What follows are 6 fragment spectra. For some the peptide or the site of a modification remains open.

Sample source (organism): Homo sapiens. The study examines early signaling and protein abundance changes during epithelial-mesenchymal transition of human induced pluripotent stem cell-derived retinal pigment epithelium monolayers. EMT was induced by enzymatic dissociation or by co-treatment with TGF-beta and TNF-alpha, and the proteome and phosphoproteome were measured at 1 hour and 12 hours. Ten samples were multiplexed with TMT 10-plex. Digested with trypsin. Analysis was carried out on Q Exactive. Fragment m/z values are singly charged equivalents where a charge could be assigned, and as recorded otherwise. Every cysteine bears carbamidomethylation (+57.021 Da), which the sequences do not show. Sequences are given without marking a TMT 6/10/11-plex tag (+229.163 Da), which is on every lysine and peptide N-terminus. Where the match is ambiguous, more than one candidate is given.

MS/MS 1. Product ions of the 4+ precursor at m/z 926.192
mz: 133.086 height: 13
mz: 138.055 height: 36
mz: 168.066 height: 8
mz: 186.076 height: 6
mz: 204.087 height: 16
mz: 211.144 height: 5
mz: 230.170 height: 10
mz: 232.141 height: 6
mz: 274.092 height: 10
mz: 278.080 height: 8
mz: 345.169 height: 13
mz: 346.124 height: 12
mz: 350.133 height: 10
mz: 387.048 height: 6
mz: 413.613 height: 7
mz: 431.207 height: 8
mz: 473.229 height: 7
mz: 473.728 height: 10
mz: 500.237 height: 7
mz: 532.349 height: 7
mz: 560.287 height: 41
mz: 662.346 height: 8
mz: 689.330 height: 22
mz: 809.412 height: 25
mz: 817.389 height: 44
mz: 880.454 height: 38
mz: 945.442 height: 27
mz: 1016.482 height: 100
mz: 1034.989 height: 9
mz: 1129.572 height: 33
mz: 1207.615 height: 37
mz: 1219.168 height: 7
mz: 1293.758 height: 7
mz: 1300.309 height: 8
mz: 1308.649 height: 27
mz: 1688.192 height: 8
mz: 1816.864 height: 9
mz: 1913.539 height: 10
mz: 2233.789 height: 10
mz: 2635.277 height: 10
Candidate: no confident match

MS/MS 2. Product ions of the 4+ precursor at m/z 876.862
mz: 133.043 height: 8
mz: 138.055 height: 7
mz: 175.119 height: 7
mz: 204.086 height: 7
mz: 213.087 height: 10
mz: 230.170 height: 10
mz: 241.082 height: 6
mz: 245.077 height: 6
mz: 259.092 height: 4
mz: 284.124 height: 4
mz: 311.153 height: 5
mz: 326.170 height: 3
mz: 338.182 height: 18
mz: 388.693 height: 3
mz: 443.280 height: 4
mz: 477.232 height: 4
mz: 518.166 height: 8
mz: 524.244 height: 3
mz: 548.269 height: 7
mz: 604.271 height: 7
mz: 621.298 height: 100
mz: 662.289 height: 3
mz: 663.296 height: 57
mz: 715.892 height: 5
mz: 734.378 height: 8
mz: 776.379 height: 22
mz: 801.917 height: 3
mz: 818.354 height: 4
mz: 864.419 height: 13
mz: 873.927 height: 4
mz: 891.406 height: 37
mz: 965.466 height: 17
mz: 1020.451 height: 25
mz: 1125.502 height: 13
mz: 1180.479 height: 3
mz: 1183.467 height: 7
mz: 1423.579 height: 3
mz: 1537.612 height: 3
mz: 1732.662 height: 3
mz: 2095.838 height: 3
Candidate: unassigned

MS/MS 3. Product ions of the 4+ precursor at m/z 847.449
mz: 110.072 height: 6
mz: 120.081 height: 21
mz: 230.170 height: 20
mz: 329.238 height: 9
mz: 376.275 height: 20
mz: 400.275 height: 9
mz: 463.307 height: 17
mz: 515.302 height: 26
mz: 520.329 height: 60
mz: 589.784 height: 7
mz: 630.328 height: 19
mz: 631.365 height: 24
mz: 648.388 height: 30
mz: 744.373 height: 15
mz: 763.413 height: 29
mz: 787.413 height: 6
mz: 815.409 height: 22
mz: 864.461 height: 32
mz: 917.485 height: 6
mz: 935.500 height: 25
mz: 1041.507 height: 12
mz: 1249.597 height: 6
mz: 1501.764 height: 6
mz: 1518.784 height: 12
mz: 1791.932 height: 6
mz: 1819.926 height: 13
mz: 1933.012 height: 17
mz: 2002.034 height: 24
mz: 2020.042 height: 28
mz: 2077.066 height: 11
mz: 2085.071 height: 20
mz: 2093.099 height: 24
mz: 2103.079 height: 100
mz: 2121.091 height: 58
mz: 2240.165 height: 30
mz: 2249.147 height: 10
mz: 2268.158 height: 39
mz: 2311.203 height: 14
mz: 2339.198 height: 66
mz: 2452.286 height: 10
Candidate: no confident match

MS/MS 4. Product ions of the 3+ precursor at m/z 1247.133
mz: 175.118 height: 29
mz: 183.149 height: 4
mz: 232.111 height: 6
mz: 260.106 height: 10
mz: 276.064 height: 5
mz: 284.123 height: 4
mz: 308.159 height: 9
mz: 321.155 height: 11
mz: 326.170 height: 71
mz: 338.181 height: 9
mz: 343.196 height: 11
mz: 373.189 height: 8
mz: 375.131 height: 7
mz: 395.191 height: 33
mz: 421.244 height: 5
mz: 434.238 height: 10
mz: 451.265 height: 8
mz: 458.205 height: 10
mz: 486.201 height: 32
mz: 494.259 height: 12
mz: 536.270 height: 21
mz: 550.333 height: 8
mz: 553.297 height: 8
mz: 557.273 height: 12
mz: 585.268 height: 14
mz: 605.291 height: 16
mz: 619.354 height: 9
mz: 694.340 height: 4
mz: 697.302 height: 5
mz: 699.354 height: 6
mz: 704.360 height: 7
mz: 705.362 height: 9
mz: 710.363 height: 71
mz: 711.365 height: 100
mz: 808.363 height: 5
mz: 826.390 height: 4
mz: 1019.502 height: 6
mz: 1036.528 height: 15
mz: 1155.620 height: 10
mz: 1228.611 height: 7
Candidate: no confident match

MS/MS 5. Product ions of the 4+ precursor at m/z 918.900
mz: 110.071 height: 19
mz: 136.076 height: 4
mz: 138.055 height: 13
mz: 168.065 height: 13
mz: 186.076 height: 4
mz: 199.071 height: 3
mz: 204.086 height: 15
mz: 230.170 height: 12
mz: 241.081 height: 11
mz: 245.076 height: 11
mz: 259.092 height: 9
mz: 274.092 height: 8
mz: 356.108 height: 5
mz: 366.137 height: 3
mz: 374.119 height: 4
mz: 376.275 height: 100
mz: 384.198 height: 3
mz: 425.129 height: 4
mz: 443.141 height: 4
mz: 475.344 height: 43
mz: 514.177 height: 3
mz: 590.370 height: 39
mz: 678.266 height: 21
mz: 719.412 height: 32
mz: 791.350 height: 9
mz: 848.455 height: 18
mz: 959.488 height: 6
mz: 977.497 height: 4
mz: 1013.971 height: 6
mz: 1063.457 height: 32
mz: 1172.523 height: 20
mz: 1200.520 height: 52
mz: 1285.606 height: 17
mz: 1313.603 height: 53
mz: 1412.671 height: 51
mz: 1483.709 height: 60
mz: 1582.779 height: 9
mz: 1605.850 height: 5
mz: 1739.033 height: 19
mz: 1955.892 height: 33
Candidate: no peptide assigned

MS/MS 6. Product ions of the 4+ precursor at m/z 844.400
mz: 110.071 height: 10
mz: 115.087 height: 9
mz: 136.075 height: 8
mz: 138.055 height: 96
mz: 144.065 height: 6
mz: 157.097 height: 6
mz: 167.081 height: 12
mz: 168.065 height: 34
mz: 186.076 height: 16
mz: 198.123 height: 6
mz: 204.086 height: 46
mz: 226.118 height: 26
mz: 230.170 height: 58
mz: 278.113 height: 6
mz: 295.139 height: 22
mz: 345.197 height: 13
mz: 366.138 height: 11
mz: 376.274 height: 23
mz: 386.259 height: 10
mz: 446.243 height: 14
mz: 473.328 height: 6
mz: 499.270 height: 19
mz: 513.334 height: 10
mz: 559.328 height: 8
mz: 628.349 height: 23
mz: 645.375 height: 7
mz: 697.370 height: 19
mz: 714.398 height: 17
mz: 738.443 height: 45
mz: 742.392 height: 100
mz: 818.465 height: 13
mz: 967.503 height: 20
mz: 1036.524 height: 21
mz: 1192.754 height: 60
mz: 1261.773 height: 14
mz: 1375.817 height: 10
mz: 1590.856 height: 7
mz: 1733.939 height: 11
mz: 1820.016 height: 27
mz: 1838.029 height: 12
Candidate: none found